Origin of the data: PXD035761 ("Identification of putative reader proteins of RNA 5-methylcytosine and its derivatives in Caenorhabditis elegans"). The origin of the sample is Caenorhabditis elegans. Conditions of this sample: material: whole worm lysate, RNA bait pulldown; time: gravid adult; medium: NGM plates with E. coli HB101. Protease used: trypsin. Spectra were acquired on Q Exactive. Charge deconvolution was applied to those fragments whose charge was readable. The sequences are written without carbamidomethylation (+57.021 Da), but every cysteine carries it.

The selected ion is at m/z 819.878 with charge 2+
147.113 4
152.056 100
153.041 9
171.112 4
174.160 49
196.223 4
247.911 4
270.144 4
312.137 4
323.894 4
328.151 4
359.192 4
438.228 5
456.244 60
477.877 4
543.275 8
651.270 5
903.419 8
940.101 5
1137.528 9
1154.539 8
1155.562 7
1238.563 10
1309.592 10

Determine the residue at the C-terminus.
The residue is lysine (K).

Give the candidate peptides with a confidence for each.
MPTATSFSSWSPPDK (0.99)

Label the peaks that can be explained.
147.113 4 y1
152.056 100 unknown
153.041 9 unknown
171.112 4 unknown
174.160 49 unknown
196.223 4 unknown
247.911 4 unknown
270.144 4 int. PTA
312.137 4 b3-H2O
323.894 4 unknown
328.151 4 unknown
359.192 4 y3
438.228 5 unknown
456.244 60 y4
477.877 4 unknown
543.275 8 y5
651.270 5 unknown
903.419 8 y8
940.101 5 unknown
1137.528 9 y10
1154.539 8 unknown
1155.562 7 unknown
1238.563 10 y11
1309.592 10 y12

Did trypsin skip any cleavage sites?
Missed cleavages: none.